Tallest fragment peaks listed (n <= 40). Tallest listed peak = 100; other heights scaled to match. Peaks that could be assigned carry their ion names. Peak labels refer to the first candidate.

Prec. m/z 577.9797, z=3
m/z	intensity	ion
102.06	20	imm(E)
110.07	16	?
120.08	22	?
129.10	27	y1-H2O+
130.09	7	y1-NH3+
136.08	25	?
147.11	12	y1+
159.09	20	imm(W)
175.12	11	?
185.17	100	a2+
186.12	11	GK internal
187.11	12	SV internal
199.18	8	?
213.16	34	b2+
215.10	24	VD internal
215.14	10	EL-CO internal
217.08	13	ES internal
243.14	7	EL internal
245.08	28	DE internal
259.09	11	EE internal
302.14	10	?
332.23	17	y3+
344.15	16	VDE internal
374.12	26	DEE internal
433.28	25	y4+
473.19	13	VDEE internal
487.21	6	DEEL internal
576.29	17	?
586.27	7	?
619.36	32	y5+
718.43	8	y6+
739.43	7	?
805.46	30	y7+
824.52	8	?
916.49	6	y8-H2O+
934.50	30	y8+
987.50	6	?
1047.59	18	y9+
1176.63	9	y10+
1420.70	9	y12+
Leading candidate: VIVDEELESVWTGKK, confident
Elemental formula: C78H126N18O26
Mass error: +4.7 ppm
Intensity explained: 81%
Neutral mass: 1730.917 Da

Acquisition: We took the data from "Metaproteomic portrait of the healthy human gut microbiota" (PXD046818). Sample conditions: organism: human gut metagenome; material: feces; clinical group: healthy. The peptides result from digestion with trypsin. Note that the data were acquired on orbitrap with HCD fragmentation.